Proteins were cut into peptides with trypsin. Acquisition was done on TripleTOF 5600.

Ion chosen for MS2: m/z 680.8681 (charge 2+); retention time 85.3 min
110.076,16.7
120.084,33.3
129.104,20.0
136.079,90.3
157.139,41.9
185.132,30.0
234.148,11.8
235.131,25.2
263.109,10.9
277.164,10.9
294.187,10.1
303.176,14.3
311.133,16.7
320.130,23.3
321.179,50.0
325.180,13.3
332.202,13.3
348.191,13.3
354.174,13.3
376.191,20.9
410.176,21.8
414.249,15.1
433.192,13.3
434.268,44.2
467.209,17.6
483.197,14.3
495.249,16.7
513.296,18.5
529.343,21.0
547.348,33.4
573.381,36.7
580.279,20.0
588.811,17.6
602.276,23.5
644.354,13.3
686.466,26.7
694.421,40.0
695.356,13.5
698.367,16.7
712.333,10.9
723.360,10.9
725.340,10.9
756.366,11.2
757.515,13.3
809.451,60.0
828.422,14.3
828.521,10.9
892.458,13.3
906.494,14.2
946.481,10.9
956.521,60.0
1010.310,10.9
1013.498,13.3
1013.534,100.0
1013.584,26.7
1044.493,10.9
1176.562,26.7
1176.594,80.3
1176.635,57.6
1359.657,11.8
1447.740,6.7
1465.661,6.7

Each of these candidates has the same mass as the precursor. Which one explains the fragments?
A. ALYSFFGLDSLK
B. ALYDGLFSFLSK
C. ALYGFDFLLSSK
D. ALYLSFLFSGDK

(C)
Series b and y, matched ions: 5 for A, 6 for B, 12 for C and 5 for D.

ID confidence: 99%
Annotated peaks: imm(F) (120.084); y1-H2O (129.104); imm(Y) (136.079); b2 (185.132); y2 (234.148); int GFD (320.130); y3 (321.179); b3 (348.191); int DFL (376.191); int FDF (410.176); y4 (434.268); int YGFD (483.197); y5-H2O (529.343); y5 (547.348); y10-NH3^2+ (580.279); y10^2+ (588.811); y6 (694.421); y7 (809.451); y8 (956.521); y9 (1013.534); y10 (1176.594)